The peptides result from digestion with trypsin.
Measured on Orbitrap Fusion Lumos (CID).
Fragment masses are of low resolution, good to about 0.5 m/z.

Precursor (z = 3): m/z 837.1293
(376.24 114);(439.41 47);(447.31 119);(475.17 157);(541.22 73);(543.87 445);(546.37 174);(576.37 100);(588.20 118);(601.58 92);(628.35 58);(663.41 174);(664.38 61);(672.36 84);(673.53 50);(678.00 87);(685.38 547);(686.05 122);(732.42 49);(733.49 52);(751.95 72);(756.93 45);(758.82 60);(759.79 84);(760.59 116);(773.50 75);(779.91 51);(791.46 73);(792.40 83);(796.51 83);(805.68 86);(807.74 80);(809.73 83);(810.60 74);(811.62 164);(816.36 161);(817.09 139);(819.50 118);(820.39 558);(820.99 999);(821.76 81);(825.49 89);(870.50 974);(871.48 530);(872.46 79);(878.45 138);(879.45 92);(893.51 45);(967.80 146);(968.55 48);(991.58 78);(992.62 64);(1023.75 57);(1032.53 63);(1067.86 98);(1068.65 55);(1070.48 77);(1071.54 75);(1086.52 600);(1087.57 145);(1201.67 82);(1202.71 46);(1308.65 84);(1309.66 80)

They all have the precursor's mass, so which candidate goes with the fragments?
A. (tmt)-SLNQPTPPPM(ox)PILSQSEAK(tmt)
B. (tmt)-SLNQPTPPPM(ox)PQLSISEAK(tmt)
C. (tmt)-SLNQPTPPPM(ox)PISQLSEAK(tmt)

A, i.e. (tmt)-SLNQPTPPPM(ox)PILSQSEAK(tmt). Matches among the b and y ions: 16 for A, 12 for B and 13 for C.

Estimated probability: 99%
Peak assignments: 870.50: b6; 820.39: y13^2; 871.48: b6 13C; 663.41: y4; 811.62: y13-18^2; 816.36: b13^2; 967.80: b16^2; 878.45: y6; 447.31: y2; 376.24: y1; 576.37: y3; 1067.86: b18^2; 601.58: y9^2; 879.45: y6 13C; 759.79: b12^2; 672.36: b4; 1308.65: b10; 1201.67: y9; 1309.66: b10 13C; 991.58: y7; 773.50: y5-18; 791.46: y5; 664.38: y4 13C; 1202.71: y9 13C